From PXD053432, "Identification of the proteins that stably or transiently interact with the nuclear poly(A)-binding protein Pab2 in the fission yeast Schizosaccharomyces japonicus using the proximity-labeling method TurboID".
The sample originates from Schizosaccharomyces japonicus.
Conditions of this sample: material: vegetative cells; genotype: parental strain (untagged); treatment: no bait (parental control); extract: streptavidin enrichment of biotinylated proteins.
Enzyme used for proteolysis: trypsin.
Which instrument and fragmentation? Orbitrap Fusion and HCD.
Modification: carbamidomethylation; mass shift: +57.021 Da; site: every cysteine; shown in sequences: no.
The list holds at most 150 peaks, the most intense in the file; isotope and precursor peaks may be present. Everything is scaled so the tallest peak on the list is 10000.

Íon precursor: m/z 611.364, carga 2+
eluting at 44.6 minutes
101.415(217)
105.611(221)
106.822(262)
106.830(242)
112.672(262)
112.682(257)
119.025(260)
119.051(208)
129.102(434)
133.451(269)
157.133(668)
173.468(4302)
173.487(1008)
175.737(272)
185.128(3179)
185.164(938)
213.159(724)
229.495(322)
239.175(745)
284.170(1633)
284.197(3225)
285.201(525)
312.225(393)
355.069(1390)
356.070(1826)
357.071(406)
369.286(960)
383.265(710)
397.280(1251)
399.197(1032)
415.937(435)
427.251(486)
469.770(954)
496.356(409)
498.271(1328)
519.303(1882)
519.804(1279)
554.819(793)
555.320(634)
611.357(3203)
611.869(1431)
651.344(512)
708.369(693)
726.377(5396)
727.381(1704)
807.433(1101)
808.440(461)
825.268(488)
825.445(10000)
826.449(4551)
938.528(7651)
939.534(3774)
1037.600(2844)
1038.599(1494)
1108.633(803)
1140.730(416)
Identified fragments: [(284.170, "y2"), (399.197, "y3"), (498.271, "y4"), (726.377, "y6"), (825.445, "y7"), (938.528, "y8"), (469.770, "y8++"), (1037.600, "y9"), (519.303, "y9++"), (1108.633, "y10"), (554.819, "y10++"), (185.128, "b2"), (284.197, "b3"), (397.280, "b4"), (496.356, "b5"), (129.102, "y1-H2O"), (708.369, "y6-H2O"), (807.433, "y7-H2O"), (157.133, "a2"), (369.286, "a4"), (185.164, "internal VI-CO"), (213.159, "internal VI"), (312.225, "internal VIV"), (383.265, "internal AVIV"), (427.251, "internal VIVD"), (285.201, "b3 M+1"), (519.804, "y9++ M+1"), (555.320, "y10++ M+1"), (727.381, "y6 M+1"), (808.440, "y7-H2O M+1"), (826.449, "y7 M+1"), (939.534, "y8 M+1"), (1038.599, "y9 M+1")]
Peptide: LAVIVDIVDHK
Conf.: likely, 65%
Other contenders: IAVIVDIVDHK (unlikely, 35%)